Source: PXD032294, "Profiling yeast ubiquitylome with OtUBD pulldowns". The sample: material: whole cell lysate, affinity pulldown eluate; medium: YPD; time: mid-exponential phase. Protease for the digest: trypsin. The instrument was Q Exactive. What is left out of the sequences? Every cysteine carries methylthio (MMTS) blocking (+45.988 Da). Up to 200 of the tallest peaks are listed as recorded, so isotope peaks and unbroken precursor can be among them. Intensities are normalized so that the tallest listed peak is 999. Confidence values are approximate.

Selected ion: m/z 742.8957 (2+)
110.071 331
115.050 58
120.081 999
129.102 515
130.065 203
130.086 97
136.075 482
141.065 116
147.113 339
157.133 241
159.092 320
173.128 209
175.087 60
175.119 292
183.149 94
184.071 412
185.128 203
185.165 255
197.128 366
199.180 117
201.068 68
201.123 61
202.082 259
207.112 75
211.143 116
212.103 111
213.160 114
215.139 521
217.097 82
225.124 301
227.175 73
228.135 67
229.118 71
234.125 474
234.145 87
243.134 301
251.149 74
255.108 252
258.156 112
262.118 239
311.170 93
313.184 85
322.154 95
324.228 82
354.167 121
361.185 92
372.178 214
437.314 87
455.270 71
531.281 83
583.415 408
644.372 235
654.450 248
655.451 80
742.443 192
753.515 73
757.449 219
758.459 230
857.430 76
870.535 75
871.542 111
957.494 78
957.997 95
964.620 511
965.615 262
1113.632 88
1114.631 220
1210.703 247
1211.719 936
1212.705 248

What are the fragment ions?
215.139 a(2) | 129.102 y(1)-18 | 964.620 y(9) | 583.415 y(5) | 147.113 y(1) | 243.134 b(2) | 225.124 b(2)-18 | 965.615 y(9) M+1 | 654.450 y(6) | 372.178 b(3) | 354.167 b(3)-18 | 130.086 y(1)-17 | 311.170 internal-PNV | 1113.632 y(10) | 437.314 internal-PILI | 324.228 internal-PIL | 655.451 y(6) M+1 | 753.515 y(7)

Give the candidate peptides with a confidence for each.
ELECPNVAPILIK [99%]

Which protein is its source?
DOCK-like protein 1 (DCK1, Q06409), residues 812 to 824.

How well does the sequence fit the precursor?
Error in ppm: -0.7 (calculated m/z 742.8962).